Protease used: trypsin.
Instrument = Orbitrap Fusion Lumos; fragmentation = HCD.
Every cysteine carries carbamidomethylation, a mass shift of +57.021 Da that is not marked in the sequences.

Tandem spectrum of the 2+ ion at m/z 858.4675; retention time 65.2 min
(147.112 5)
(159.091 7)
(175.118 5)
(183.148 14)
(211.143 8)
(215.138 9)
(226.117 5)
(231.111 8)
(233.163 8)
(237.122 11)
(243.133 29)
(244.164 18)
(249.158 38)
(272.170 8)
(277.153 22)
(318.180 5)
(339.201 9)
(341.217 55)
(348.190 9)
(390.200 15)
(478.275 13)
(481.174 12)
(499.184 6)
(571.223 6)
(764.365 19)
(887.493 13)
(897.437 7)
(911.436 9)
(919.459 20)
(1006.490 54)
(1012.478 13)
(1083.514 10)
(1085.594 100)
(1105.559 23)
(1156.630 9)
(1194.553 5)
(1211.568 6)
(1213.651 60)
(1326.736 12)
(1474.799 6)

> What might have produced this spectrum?
LEFIGAPTPLEYLPR - secure

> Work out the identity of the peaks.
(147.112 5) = unknown
(159.091 7) = unknown
(175.118 5) = y1
(183.148 14) = unknown
(211.143 8) = unknown
(215.138 9) = a2
(226.117 5) = int GAP
(231.111 8) = unknown
(233.163 8) = unknown
(237.122 11) = unknown
(243.133 29) = b2
(244.164 18) = unknown
(249.158 38) = unknown
(272.170 8) = y2
(277.153 22) = unknown
(318.180 5) = int FIG
(339.201 9) = int IGAP
(341.217 55) = unknown
(348.190 9) = unknown
(390.200 15) = b3
(478.275 13) = unknown
(481.174 12) = unknown
(499.184 6) = unknown
(571.223 6) = unknown
(764.365 19) = unknown
(887.493 13) = y7
(897.437 7) = unknown
(911.436 9) = unknown
(919.459 20) = unknown
(1006.490 54) = unknown
(1012.478 13) = unknown
(1083.514 10) = unknown
(1085.594 100) = y9
(1105.559 23) = unknown
(1156.630 9) = y10
(1194.553 5) = unknown
(1211.568 6) = unknown
(1213.651 60) = y11
(1326.736 12) = y12
(1474.799 6) = unknown

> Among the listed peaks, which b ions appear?
b2 and b3.

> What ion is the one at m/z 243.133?
It is b2 at m/z 243.133: the first 2 residues (LE), charge 1+.

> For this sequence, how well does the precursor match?
Since the calculated m/z is 858.4720, the error works out to -5.2 ppm.

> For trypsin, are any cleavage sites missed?
No, none.